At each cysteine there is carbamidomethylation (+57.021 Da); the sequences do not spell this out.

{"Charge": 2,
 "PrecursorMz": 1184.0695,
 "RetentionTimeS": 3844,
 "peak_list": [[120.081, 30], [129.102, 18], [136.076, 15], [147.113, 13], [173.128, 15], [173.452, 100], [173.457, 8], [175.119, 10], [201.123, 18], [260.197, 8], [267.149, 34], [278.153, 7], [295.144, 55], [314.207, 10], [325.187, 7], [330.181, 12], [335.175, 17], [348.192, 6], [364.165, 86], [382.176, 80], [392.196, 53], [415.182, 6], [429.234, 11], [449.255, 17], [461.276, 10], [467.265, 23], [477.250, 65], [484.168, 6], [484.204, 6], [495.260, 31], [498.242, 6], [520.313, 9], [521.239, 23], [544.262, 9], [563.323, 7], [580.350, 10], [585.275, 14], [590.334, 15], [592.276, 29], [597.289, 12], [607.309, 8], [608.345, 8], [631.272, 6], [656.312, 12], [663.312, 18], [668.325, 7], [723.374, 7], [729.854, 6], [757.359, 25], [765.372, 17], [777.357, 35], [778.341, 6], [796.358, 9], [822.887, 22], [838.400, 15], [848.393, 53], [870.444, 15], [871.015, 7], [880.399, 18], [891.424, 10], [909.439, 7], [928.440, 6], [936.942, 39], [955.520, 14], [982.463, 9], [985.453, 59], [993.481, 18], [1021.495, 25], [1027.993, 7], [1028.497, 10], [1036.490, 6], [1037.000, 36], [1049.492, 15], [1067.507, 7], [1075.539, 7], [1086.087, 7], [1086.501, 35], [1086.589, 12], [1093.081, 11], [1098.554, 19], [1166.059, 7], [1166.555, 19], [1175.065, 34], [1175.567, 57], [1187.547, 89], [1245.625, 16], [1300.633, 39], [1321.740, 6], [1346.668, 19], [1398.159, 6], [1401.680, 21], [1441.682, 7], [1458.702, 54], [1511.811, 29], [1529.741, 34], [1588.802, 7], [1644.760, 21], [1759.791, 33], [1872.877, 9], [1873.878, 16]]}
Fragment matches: 147.113 [y1 +K], 278.153 [y2 +M], 335.175 [y3 +G], 392.196 [y4 +G], 521.239 [y5 +E], 592.276 [y6 +A], 663.312 [y7 +A], 777.357 [y8 +N], 848.393 [y9 +A], 985.453 [y10 +H], 1086.501 [y11 +T], 1187.547 [y12 +T], 1300.633 [y13 +I], 1401.680 [y14 +T], 1458.702 [y15 +G], 729.854 [y15++], 1529.741 [y16 +A], 765.372 [y16++], 1644.760 [y17 +D], 822.887 [y17++], 1759.791 [y18 +D], 880.399 [y18++], 1872.877 [y19 +I], 936.942 [y19++], 993.481 [y20++ +I], 1037.000 [y21++ +S], 295.144 [b2 +FF], 382.176 [b3 +S], 495.260 [b4 +I], 608.345 [b5 +I], 723.374 [b6 +D], 838.400 [b7 +D], 909.439 [b8 +A], 1067.507 [b10 +GT], 129.102 [y1-H2O], 585.275 [y12-H2O++], 1441.682 [y15-NH3], 1027.993 [y21-H2O++], 364.165 [b3-H2O], 477.250 [b4-H2O], 590.334 [b5-H2O], 891.424 [b8-H2O], 1049.492 [b10-H2O], 1036.490 [b21-H2O++], 267.149 [a2], 467.265 [a4], 580.350 [a5], 1175.065 [parent-H2O++], 173.128 [internal SI-CO], 201.123 [internal SI], 314.207 [internal SII], 330.181 [internal FSI-H2O], 348.192 [internal FSI], 415.182 [internal IDDA], 429.234 [internal SIID], 461.276 [internal FSII], 120.081 [immonium F], 1028.497 [y21-H2O++ 13C], 1175.567 [parent-H2O++ 13C], 1873.878 [y19 13C]
What it could be:
* FFSIIDDAGTITTHANAAEGGMK, very high, 99%
Chemical formula: C103H159N27O35S
Monoisotopic mass: 2366.1213 Da
Share of listed intensity explained: 74%
Bonds covered: 21 of 22
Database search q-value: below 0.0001
Protein: NifX_NifB superfamily domain-containing protein (SMUL_2808, A0AA86ANL1)
Residues: 24-46
Neutral mass: 2366.124 Da
Order not shown by the fragments: none

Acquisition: Organisms in this study: Sulfurospirillum multivorans and Sulfurospirillum cavolei NBRC 109482. Sample conditions: material: cells; extract: crude extract, short SDS gel cleanup. The proteins had been digested by trypsin. Mass spectrometer Orbitrap Fusion, fragmentation HCD.